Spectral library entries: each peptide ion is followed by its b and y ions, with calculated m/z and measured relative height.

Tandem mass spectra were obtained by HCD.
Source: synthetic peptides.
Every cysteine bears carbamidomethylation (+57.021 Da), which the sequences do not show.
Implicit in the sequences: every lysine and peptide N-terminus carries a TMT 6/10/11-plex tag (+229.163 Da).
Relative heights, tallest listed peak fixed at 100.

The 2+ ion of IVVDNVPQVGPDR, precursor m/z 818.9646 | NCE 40
175.119; 54% = y1
343.254; 100% = b1
387.199; 6% = y3
442.323; 37% = b2
444.220; 16% = y4
541.391; 14% = b3
543.289; 7% = y5
656.418; 42% = b4
768.400; 29% = y7
770.461; 45% = b5
867.468; 6% = y8
869.529; 17% = b6
981.511; 41% = y9
1096.538; 9% = y10
1195.607; 8% = y11
1294.675; 11% = y12

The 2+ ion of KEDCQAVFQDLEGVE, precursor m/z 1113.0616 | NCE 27
148.060; 3% = y1
247.129; 2% = y2
433.193; 3% = y4
546.277; 3% = y5
587.428; 3% = b1
645.350; 26% = b7^2+
716.471; 3% = b2
718.884; 16% = b8^2+
782.913; 28% = b9^2+
789.362; 9% = y7
831.498; 17% = b3
840.427; 100% = b10^2+
896.969; 43% = b11^2+
936.431; 5% = y8
961.490; 79% = b12^2+
990.001; 67% = b13^2+
1039.535; 57% = b14^2+
1119.587; 5% = b5
1190.624; 7% = b6
1289.692; 16% = b7
1436.761; 5% = b8
1564.819; 2% = b9

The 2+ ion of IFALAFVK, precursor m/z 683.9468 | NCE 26
343.254; 96% = b1
376.276; 61% = y1
475.344; 36% = y2
490.323; 42% = b2
561.360; 49% = b3
622.413; 62% = y3
674.444; 66% = b4
693.450; 68% = y4
745.481; 60% = b5
806.534; 42% = y5
877.571; 39% = y6
892.549; 31% = b6
991.618; 37% = b7
1024.639; 100% = y7

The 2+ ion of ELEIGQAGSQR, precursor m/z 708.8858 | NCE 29
175.119; 47% = y1
303.178; 5% = y2
359.213; 84% = b1
447.231; 12% = y4
472.297; 48% = b2
518.268; 16% = y5
601.339; 100% = b3
646.327; 9% = y6
703.348; 73% = y7
714.424; 68% = b4
771.445; 24% = b5
816.432; 81% = y8
899.504; 48% = b6
945.475; 52% = y9
970.541; 32% = b7
1027.562; 22% = b8
1058.559; 75% = y10
1114.594; 24% = b9
1242.653; 27% = b10